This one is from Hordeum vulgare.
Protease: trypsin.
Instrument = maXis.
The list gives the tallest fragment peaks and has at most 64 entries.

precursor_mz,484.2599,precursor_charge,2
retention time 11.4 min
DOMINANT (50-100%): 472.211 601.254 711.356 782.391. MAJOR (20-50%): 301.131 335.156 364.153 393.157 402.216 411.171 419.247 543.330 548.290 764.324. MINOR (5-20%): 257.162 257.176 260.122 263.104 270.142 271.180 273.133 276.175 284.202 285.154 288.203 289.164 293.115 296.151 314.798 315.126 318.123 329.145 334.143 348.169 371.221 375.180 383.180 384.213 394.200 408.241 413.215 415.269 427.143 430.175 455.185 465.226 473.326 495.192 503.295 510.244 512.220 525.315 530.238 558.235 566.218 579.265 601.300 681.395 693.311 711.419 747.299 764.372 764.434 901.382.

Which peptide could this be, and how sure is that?
GKAYEMLR
Probability: 0.99
Alternatives: none close

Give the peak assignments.
mz,ion
782.391,y6
711.356,y5
548.290,y4
419.247,y3
364.153,internal AYE
402.216,b4-H2O
271.180,y2-NH3
764.372,y6-H2O
288.203,y2
495.192,internal AYEM
257.162,b3
Likely co-fragmented peptide: MFDASHYEHC[Carbamidomethyl]R/3 at m/z 484.87, with y3 472.211, y4 601.254, y5 764.324, y6 901.382